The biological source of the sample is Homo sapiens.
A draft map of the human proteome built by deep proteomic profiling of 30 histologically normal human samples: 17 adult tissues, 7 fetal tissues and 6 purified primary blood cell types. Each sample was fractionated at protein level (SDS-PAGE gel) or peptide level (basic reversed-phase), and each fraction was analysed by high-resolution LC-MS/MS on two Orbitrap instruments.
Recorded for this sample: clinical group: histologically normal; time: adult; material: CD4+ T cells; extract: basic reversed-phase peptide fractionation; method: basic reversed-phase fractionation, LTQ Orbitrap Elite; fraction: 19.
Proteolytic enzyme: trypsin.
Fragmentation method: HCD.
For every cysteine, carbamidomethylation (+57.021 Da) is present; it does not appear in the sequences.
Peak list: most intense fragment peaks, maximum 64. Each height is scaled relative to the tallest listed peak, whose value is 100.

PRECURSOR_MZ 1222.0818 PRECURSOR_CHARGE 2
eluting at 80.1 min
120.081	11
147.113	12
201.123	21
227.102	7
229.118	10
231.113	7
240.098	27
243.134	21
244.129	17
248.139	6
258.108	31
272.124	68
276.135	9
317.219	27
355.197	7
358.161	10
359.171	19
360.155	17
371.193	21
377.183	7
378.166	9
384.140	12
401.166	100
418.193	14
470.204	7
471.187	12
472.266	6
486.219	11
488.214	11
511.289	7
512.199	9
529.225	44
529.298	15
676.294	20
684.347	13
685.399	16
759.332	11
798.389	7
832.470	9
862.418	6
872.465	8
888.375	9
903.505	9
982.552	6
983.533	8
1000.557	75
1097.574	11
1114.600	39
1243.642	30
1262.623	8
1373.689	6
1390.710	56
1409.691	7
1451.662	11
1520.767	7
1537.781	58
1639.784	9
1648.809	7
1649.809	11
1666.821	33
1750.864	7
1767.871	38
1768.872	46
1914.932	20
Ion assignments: 147.113 (y1+ +K) | 317.219 (y3+ +GL) | 529.298 (y5+ +PD) | 685.399 (y6+ +R) | 832.470 (y7+ +F) | 903.505 (y8+ +A) | 1000.557 (y9+ +P) | 1114.600 (y10+ +N) | 1243.642 (y11+ +E) | 1390.710 (y12+ +F) | 1537.781 (y13+ +F) | 1666.821 (y14+ +E) | 1767.871 (y15+ +T) | 1914.932 (y16+ +F) | 272.124 (b2+ +[Carbamyl]-DI) | 401.166 (b3+ +E) | 529.225 (b4+ +Q) | 676.294 (b5+ +F) | 511.289 (y5-H2O+) | 982.552 (y9-H2O+) | 983.533 (y9-NH3+) | 1097.574 (y10-NH3+) | 1373.689 (y12-NH3+) | 1648.809 (y14-H2O+) | 1649.809 (y14-NH3+) | 512.199 (b4-NH3+) | 759.332 (b6-H2O+) | 888.375 (b7-H2O+) | 244.129 (a2+) | 240.098 (int(EQ-H2O)) | 243.134 (int(IE)) | 248.139 (int(QF-CO)) | 258.108 (int(EQ)) | 276.135 (int(QF)) | 359.171 (int(QFT-H2O)) | 360.155 (int(FTE-H2O)) | 371.193 (int(IEQ)) | 377.183 (int(QFT)) | 378.166 (int(FTE)) | 472.266 (int(PAFR)) | 488.214 (int(FENP)) | 684.347 (int(PAFRPD)) | 120.081 (Imm-F) | 1768.872 (y15+ isotope)
Top hit: [Carbamyl]-DIEQFTEFFENPAFRPDGLK - confident
Mods: carbamylation on the N-terminus; Chemical formula: C112H159N27O35; Calculated monoisotopic mass: 2442.1492 Da; Intensity explained: 84%; Bond coverage: 16 of 19; Precursor neutral mass: 2442.149 Da